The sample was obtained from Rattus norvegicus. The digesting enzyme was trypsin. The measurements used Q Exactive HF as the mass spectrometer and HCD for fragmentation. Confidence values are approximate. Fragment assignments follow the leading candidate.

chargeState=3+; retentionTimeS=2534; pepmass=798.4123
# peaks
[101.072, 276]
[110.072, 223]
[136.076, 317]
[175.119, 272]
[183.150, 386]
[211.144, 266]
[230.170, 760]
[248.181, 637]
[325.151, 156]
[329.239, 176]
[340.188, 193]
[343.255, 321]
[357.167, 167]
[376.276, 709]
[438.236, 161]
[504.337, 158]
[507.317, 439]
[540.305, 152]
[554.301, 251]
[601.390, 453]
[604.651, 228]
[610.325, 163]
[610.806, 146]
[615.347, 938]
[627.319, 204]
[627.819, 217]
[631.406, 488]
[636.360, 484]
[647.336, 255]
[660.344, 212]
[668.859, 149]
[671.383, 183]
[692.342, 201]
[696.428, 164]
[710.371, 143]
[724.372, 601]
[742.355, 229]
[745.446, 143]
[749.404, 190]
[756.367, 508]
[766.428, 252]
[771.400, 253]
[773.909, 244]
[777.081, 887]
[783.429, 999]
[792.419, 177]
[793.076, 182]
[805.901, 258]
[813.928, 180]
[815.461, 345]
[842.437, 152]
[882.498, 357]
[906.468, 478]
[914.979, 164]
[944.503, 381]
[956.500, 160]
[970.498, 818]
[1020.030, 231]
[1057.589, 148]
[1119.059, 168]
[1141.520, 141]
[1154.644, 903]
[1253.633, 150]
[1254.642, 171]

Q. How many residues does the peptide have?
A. The peptide has 13 residues.

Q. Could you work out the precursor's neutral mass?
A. The expression (m/z − 1.00728) × 3 evaluates to 2392.215 Da.

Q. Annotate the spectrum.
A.
- y1, 376.28
- y2, 507.32
- y3, 636.36
- y4, 783.43
- y5, 882.50
- b5 2+, 554.30
- b6, 1254.64
- b6 2+, 627.82
- b7 2+, 692.34
- b8 2+, 756.37
- b9 2+, 805.90
- parent-CH4SO 3+, 777.08
- immonium Q, 101.07
- whole tag, 230.17

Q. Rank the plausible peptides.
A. {"[+229.1629]-K[+229.1629]MEMEM[+15.9949]EQVFEMK[+229.1629]": "90%", "[+229.1629]-K[+229.1629]MEM[+15.9949]EMEQVFEMK[+229.1629]": "5%"}

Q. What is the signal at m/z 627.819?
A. That's b6 2+ at m/z 627.819, in other words the first 6 residues (KMEMEM), charge 2+.

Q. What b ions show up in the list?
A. b5, b6, b7, b8 and b9.